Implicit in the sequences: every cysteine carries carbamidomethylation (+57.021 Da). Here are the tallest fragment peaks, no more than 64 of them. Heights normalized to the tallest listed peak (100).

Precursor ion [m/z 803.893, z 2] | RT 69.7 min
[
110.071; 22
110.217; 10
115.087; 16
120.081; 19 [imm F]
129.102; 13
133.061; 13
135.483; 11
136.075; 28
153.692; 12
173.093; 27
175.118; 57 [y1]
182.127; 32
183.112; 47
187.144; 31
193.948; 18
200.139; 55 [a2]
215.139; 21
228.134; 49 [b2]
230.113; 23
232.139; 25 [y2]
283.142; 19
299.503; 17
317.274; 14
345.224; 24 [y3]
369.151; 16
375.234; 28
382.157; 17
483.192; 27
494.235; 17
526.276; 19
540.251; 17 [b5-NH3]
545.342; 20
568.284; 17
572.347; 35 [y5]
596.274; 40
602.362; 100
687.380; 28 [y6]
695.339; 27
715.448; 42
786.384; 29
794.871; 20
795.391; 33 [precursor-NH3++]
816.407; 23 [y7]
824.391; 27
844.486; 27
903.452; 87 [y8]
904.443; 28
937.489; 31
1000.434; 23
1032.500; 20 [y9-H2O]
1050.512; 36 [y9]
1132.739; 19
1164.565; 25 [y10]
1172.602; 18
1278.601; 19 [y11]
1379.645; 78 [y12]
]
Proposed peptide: QVTNNFSEDNILGR
Confidence: confident
Formula: C67H107N21O25
Cleavages seen: 11 of 13
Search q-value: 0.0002
Residues whose order the peaks leave open: Q1-V2, N10-I11

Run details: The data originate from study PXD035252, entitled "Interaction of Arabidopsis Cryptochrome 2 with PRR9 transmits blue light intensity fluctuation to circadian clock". Organism of origin: Arabidopsis thaliana. Sample details: genotype: PRR9:PRR9-GFP transgenic; material: seedlings; treatment: blue light 40 µmol m-2 s-1; time: 5 h blue light from ZT0 (ZT5); medium: MS medium with 3% sucrose; extract: GFP-Trap immunoprecipitation of PRR9-GFP, on-bead trypsin digest. Peptides were produced with trypsin as the protease. Fragmentation by HCD; spectra measured on Orbitrap Fusion Lumos.